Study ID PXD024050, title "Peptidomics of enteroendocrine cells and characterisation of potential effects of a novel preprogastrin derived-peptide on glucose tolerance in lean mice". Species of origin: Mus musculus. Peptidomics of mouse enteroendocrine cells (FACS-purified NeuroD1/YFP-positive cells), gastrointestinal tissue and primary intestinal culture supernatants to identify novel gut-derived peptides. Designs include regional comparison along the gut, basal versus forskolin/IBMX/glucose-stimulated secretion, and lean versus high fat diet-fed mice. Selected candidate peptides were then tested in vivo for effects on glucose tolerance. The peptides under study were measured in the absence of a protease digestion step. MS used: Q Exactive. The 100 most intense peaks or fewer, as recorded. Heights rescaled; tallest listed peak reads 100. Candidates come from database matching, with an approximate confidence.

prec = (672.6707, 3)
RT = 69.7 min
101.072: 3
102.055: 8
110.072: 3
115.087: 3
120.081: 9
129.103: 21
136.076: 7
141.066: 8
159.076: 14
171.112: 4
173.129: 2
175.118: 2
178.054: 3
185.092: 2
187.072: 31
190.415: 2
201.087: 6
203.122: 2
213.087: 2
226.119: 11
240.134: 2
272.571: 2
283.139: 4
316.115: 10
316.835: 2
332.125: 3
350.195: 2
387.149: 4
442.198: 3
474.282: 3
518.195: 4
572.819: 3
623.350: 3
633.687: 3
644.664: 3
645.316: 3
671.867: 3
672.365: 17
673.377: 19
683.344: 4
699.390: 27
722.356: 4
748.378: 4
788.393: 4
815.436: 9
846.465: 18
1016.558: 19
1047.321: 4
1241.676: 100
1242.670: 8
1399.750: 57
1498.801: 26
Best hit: GEEAMVGTPQGLFPQGGKGR - 0.99
Calculated monoisotopic mass: 2014.9895 Da
Intensity explained: 74%
Backbone bonds with an ion: 12 of 19
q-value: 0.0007
Source protein: Chromogranin-A (Chga, P26339)
Protein positions: 314-333
Measured neutral mass: 2014.990 Da
Order taken from the database: G1-E2, G7-T8, G11-L12, P14-Q15, G16-G19
Peaks accounted for:
* 175.118 = y_1 +R
* 474.282 = y_5
* 699.390 = y_7 +PQ
* 350.195 = y_7²⁺
* 846.465 = y_8 +F
* 1016.558 = y_10 +GL
* 572.819 = y_11²⁺ +Q
* 1241.676 = y_12 +P
* 1399.750 = y_14 +GT
* 1498.801 = y_15 +V
* 815.436 = y_16²⁺ +M
* 187.072 = b_2 +GE
* 316.115 = b_3 +E
* 387.149 = b_4 +A
* 518.195 = b_5 +M
* 159.076 = a_2
* 171.112 = int(GL)
* 201.087 = int(EA)
* 226.119 = int(PQ)
* 283.139 = int(PQG)
* 332.125 = int(EAM)
* 101.072 = Q immonium
* 102.055 = E immonium
* 120.081 = F immonium
* 1242.670 = y_12 iso1